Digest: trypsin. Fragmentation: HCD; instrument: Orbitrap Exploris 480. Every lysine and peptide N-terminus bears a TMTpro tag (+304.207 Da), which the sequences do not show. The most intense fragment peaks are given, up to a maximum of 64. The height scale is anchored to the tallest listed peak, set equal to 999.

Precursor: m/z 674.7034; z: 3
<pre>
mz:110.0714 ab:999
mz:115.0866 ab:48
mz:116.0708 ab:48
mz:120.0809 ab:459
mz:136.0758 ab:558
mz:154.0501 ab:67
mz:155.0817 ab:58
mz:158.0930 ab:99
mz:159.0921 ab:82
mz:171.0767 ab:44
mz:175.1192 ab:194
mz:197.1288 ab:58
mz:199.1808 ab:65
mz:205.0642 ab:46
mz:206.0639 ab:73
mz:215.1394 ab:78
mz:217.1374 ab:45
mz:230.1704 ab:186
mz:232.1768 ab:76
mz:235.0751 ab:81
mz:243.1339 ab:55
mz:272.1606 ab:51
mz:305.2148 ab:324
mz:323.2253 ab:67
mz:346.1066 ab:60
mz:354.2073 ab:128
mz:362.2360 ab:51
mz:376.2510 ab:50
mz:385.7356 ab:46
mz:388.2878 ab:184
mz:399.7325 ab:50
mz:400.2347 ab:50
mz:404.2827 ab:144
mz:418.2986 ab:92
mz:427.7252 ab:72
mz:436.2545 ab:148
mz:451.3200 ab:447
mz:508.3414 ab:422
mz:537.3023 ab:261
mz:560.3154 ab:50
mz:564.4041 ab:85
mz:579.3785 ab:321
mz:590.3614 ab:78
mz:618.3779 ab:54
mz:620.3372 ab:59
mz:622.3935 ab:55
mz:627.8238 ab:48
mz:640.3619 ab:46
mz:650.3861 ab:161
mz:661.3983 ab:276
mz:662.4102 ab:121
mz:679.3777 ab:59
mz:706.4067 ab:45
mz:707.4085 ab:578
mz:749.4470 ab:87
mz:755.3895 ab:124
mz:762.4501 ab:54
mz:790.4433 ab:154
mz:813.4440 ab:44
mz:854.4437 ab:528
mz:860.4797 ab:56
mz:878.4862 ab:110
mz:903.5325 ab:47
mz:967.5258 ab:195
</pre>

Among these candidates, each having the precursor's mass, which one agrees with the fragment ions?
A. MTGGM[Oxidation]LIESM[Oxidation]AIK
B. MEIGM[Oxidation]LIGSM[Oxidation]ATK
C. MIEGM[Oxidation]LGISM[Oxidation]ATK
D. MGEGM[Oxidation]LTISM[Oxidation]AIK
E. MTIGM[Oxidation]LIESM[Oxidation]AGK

Choice E, MTIGM[Oxidation]LIESM[Oxidation]AGK.

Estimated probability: 99%
Peak labels:
mz,ion
451.32,y1
508.34,y2
579.38,y3
813.44,y5
436.25,b1
537.30,b2
650.39,b3
707.41,b4
854.44,b5
967.53,b6
749.45,y5-CH4SO
878.49,y6-CH4SO
790.44,b5-CH4SO
903.53,b6-CH4SO
622.39,a3
272.16,TIG internal
305.21,cleaved tag